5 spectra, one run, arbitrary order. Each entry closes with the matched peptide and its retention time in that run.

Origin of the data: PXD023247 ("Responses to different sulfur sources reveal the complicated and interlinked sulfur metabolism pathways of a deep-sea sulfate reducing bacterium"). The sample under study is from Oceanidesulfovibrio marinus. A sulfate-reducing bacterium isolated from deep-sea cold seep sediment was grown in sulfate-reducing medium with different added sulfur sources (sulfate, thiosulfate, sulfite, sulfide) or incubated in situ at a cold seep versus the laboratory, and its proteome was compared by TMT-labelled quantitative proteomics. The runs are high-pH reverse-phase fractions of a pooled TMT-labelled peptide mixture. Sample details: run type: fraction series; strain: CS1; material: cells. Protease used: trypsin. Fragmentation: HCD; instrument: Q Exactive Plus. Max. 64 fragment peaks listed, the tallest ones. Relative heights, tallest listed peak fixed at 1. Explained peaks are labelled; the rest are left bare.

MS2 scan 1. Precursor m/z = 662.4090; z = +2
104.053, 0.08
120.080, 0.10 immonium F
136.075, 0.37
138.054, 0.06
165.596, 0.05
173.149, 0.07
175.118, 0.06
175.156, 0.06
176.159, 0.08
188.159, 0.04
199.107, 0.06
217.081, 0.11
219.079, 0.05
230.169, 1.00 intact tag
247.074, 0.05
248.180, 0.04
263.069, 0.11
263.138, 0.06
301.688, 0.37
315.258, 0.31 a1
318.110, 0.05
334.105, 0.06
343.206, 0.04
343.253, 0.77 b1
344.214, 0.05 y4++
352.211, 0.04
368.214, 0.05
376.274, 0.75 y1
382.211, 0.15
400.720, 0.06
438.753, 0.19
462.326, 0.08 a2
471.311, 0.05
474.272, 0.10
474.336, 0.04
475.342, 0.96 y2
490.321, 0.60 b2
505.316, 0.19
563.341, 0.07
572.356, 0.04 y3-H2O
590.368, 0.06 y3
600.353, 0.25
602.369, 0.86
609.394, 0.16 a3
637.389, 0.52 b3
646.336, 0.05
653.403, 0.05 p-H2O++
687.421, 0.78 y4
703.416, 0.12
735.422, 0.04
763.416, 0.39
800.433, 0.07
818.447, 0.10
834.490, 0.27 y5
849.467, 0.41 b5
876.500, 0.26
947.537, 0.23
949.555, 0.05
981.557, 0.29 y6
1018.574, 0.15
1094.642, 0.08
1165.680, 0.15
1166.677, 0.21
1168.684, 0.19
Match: (tmt)-LFFPDVK(tmt) (99%)
RT: 57.9 min

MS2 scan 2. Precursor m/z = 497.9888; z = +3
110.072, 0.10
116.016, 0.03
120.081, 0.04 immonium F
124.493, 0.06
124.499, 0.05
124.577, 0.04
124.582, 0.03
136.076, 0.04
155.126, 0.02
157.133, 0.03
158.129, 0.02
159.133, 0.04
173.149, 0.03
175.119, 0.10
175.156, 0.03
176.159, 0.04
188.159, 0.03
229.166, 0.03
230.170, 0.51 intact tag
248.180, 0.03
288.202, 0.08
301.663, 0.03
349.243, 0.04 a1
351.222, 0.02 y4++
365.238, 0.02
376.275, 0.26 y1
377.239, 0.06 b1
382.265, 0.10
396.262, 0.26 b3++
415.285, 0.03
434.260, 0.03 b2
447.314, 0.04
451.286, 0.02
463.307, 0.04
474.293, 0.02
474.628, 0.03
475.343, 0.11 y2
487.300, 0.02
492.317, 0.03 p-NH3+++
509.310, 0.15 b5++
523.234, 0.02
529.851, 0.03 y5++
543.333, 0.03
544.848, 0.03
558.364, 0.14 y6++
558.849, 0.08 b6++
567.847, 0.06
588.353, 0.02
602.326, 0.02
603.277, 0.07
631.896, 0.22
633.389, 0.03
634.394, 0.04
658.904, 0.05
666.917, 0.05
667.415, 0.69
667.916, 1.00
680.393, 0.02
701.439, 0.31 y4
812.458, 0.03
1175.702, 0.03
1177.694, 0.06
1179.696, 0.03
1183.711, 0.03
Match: (tmt)-FGK(tmt)PEVK(tmt) (98%)
RT: 27.4 min

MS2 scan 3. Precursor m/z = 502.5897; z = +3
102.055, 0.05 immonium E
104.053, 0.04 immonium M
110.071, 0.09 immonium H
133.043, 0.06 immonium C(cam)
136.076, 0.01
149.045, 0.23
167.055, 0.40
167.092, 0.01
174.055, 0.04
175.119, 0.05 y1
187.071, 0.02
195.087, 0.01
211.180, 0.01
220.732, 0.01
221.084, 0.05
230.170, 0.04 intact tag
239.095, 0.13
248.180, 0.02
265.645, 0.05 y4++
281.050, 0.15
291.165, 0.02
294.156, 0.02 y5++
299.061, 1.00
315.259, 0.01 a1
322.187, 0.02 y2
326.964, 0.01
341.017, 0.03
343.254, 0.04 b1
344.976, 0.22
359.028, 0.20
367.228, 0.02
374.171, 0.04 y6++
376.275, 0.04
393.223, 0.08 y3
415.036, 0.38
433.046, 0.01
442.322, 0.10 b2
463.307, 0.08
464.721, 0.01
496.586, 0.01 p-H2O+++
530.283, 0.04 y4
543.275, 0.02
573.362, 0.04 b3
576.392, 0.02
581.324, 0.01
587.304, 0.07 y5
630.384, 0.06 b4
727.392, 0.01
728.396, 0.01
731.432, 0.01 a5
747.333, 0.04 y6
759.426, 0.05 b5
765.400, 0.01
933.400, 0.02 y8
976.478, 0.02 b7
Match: (tmt)-IVMGEC(cam)GHAFR (99%)
RT: 26.3 min

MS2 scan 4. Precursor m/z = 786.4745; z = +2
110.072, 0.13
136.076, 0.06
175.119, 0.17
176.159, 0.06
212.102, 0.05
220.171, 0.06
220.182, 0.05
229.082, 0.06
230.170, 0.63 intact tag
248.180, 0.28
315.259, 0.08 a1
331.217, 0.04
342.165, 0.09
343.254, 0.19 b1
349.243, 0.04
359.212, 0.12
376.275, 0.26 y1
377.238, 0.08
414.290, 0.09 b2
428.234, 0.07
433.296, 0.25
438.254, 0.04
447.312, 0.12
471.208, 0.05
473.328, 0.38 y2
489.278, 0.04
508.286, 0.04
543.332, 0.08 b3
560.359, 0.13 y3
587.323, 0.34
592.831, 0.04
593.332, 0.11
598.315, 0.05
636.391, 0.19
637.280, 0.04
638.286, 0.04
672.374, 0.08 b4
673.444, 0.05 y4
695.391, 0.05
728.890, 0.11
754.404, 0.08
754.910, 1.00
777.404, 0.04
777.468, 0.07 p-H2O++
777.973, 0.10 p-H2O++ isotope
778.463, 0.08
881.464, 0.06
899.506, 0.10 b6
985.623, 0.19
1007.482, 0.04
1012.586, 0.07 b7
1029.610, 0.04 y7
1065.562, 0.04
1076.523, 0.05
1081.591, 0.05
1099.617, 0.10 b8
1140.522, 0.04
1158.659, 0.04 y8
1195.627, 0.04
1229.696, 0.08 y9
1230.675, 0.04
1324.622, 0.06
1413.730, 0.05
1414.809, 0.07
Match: (tmt)-IAEELNLSPK(tmt) (99%)
RT: 41.2 min

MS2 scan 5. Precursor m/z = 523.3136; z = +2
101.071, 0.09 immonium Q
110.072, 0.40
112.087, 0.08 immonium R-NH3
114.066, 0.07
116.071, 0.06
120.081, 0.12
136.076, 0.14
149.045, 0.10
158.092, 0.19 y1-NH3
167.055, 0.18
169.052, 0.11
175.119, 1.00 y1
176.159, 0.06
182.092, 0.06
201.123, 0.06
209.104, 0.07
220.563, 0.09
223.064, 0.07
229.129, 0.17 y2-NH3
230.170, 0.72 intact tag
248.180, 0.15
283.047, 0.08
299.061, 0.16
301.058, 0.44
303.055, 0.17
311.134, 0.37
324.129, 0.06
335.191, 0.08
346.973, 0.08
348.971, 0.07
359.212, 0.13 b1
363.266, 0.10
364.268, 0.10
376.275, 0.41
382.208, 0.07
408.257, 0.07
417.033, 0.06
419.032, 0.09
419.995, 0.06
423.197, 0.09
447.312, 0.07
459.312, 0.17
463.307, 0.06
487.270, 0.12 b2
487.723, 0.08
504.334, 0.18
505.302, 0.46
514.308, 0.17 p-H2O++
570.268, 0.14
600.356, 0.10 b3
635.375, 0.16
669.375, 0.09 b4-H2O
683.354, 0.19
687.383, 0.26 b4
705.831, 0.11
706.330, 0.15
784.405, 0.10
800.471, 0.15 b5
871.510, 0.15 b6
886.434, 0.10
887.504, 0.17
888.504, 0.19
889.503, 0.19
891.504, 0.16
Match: (tmt)-EQLSLAR (99%)
RT: 21.8 min